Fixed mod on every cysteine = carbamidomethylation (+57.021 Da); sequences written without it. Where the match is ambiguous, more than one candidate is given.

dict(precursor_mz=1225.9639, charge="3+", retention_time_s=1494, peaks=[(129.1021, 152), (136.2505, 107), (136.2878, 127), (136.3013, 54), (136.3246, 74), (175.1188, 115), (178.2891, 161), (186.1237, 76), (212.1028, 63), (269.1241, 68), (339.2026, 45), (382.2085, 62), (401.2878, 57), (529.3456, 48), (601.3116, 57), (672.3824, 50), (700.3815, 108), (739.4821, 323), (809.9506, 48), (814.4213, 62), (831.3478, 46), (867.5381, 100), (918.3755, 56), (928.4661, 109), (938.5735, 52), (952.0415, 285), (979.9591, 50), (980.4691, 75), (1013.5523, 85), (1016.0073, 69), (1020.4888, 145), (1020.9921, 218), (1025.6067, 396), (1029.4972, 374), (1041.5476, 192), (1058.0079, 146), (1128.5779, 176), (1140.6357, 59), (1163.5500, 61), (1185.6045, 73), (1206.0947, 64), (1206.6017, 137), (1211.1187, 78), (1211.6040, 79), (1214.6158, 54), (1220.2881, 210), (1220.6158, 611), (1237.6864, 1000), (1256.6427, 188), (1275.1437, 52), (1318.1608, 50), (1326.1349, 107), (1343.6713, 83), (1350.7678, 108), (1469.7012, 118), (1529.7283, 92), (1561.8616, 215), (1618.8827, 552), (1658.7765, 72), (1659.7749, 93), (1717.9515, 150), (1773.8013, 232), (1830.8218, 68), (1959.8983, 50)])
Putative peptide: ALREMVNNLSGASGEEDGKVGPNLPDSAQPLQLLR (confidence 0.99)
Formula: C155H259N47O54S
Error: +0.3 ppm
Cleavages seen: 26 of 34
From protein: Protein chibby homolog 2 (Cby2, Q32MG2)
Residues: 323-357
Taxon: Mus musculus
Residues whose order the peaks leave open: A1-M5, G14-E15, P22-N23, P30-L31
Peak identities:
y1: 175.1188
internal GK: 186.1237
internal PN: 212.1028
internal GPN: 269.1241
internal QPL: 339.2026
internal GPNL: 382.2085
y3: 401.2878
y4: 529.3456
b5: 601.3116
a6: 672.3824
b6: 700.3815
y6: 739.4821
y15(2+): 809.9506
b7: 814.4213
y7: 867.5381
b8: 928.4661
y8: 938.5735
y18(2+): 952.0415
b19(2+): 979.9591
b19(2+)+i: 980.4691
a9: 1013.5523
b20-H2O(2+): 1020.4888
b20-NH3(2+): 1020.9921
y9: 1025.6067
b20(2+): 1029.4972
b9: 1041.5476
b21(2+): 1058.0079
b10: 1128.5779
y10: 1140.6357
b23(2+): 1163.5500
b11: 1185.6045
precursor-NH3(3+): 1220.2881
precursor-NH3(3+)+i: 1220.6158
y11: 1237.6864
b12: 1256.6427
y26(2+): 1318.1608
b26(2+): 1326.1349
b13: 1343.6713
y12: 1350.7678
b15: 1529.7283
y14: 1561.8616
y15: 1618.8827
b16: 1658.7765
b16+i: 1659.7749
y16: 1717.9515
b17: 1773.8013
b18: 1830.8218

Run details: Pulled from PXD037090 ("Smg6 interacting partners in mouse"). The origin of the sample is Mus musculus. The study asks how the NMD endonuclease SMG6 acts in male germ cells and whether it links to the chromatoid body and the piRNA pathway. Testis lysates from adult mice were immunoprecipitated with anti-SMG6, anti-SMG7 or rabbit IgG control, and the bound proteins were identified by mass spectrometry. Recorded for this sample: material: chromatoid body from testis; genotype: control (Smg6 floxed, Ngn3-Cre negative); extract: DDX4 immunoprecipitation (chromatoid body isolation). Digestion was done with trypsin. MS/MS on LTQ Orbitrap Elite, fragmentation by HCD.